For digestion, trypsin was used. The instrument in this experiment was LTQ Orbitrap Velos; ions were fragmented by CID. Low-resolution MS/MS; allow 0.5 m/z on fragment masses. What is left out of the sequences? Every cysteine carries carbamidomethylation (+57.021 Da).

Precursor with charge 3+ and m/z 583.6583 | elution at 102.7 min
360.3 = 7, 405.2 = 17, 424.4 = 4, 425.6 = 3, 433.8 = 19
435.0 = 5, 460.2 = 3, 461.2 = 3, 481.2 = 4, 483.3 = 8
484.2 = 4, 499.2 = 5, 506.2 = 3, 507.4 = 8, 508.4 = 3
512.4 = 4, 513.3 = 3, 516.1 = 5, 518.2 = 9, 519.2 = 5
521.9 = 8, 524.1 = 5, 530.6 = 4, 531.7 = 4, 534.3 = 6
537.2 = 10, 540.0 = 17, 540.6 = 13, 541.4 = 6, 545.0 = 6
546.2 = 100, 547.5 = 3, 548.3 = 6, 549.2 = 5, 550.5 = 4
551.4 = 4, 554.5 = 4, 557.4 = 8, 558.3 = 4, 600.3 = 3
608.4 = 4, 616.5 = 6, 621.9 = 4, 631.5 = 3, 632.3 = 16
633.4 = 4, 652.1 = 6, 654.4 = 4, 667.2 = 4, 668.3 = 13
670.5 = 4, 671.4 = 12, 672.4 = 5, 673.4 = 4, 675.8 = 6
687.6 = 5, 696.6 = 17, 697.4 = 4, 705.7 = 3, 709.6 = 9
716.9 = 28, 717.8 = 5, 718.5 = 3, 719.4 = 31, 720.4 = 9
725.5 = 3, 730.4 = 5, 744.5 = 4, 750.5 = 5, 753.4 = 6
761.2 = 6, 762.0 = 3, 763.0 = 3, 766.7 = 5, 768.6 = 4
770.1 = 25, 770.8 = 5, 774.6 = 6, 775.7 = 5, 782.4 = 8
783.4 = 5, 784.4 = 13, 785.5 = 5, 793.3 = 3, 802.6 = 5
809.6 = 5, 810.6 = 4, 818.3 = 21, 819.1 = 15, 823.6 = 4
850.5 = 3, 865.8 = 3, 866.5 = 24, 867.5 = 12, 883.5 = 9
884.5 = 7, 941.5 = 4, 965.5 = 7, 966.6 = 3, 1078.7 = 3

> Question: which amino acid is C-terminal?
Arginine, i.e. R.

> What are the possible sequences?
IPFNQALVFSNLHSR[Label:13C(6)] (prob. 0.99)

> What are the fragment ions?
405.2 → y3
433.8 → y7(2+)
518.2 → y4
540.0 → y9(2+)
546.2 → y14(3+)
600.3 → b5
632.3 → y5
633.4 → y5 M+1
671.4 → b6
672.4 → b6 M+1
696.6 → y12(2+)
719.4 → y6
720.4 → y6 M+1
770.1 → y13(2+)
784.4 → b7
785.5 → b7 M+1
818.3 → y14(2+)
866.5 → y7
867.5 → y7 M+1
883.5 → b8
884.5 → b8 M+1
965.5 → y8
966.6 → y8 M+1
1078.7 → y9

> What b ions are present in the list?
b5, b6, b7 and b8.